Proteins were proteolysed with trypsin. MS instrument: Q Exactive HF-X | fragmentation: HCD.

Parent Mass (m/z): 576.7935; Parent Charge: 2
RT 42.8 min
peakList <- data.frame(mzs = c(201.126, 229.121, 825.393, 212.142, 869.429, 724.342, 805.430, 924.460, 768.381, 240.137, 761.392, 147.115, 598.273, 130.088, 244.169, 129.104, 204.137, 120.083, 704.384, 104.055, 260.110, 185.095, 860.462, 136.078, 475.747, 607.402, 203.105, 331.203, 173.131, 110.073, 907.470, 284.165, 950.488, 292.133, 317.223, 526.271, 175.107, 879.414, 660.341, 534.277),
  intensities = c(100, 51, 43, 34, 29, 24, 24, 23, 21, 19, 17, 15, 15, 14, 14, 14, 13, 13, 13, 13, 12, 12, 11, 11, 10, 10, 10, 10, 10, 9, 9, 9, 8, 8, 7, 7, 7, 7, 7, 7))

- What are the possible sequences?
  DIVTGEM[+15.9949]FPK, confident

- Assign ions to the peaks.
  147.115 y1 | 244.169 y2 | 724.342 y6 | 825.393 y7 | 924.460 y8 | 229.121 b2 | 129.104 y1-H2O | 130.088 y1-NH3 | 660.341 y6-CH4SO | 761.392 y7-CH4SO | 860.462 y8-CH4SO | 201.126 a2 | 104.055 immonium M | 120.083 immonium F

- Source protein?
  YlxR family protein (KII88_00890, A0AB35FWX8, Leuconostoc gelidum), residues 12 to 21; the same sequence is also encoded elsewhere (other genes: 1).